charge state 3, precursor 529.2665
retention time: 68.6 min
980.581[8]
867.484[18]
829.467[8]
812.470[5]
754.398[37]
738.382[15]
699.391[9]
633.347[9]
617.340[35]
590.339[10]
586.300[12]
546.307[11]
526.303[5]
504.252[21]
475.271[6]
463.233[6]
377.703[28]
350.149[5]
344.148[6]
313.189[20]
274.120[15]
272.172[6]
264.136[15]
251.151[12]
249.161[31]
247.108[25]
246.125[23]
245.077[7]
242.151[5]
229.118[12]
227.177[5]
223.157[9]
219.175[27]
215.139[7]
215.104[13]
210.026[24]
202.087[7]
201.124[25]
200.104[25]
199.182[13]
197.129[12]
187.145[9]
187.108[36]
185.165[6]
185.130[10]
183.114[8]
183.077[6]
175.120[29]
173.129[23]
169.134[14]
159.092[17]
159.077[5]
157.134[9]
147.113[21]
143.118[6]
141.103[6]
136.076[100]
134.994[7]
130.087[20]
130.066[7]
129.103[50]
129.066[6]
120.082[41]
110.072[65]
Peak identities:
136.08  Imm-Y
110.07  Imm-H
129.10  y1-H2O
249.16  a2
147.11  y1
130.09  y1-NH3
738.38  y6
130.07  y2-NH3++
463.23  internal-LPDH
344.15  internal-DVE
526.30  y4
ID: YLDVEDLPDHIEK, 90%
Modifications: none
Elemental formula: C71H108N16O25
Monoisotopic mass: 1584.7672 Da
Precursor error: +6.6 ppm
Intensity explained: 30%
Bond coverage: 3 of 12
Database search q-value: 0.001
Measured neutral mass: 1584.778 Da
Order not shown by the fragments: Y1-L7, P8-D9, H10-E12
Probable second peptide in the scan: QYIAQLLHLNTNR/3 at m/z 528.63, with y1 175.12, y4 504.25, y5 617.34, y6 754.40, y7 867.48

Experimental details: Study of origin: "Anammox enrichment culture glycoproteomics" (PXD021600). Species listed for the study: Candidatus Kuenenia stuttgartensis and Candidatus Brocadia sapporoensis. Sample conditions: material: enrichment culture biomass. The proteins had been digested by trypsin. Precursors were fragmented using HCD; instrument: Q Exactive.